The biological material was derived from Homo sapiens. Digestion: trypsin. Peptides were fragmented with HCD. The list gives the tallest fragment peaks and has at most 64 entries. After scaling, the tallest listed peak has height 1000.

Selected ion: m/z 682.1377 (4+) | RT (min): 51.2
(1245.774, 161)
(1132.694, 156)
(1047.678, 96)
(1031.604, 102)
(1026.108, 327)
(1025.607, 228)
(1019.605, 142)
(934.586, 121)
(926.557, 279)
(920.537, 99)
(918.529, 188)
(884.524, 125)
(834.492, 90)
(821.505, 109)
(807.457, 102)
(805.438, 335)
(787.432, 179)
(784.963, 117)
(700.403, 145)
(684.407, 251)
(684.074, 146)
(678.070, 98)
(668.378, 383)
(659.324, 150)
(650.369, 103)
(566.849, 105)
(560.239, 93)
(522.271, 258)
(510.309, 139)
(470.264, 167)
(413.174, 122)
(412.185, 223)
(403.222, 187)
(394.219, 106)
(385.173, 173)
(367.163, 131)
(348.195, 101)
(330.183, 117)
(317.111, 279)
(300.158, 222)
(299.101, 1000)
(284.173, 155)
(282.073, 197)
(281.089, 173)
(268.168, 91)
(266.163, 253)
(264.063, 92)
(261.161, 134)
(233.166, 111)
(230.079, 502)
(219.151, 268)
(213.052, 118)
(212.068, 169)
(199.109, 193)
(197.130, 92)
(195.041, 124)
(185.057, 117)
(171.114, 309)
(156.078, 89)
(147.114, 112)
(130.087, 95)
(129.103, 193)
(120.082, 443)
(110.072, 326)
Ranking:
  DNSLFVPTPVQRGALVLIHGEVVHK (0.90)
Precursor mass error: +5.2 ppm
Intensity explained: 66%
Bond coverage: 10 of 24
Species: Homo sapiens
Order not fixed by the main ion series: D1-N2, L4-V6, P7-T8, P9-V16, G20-V23
Fragment annotation:
* 147.114 = y1
* 284.173 = y2
* 668.378 = y6
* 805.438 = y7
* 403.222 = y7++
* 918.529 = y8
* 1031.604 = y9
* 926.557 = y17++
* 1025.607 = y19++
* 684.074 = y19+++
* 230.079 = b2
* 317.111 = b3
* 129.103 = y1-H2O
* 130.087 = y1-NH3
* 266.163 = y2-H2O
* 650.369 = y6-H2O
* 787.432 = y7-H2O
* 394.219 = y7-H2O++
* 212.068 = b2-H2O
* 213.052 = b2-NH3
* 299.101 = b3-H2O
* 412.185 = b4-H2O
* 413.174 = b4-NH3
* 560.239 = b5-NH3
* 171.114 = PT-CO internal
* 197.130 = VP internal
* 199.109 = PT internal
* 233.166 = LF-CO internal
* 261.161 = LF internal
* 330.183 = SLF-H2O internal
* 348.195 = SLF internal
* 110.072 = H immonium
* 120.082 = F immonium
* 684.407 = y19+++ 13C
* 1026.108 = y19++ 13C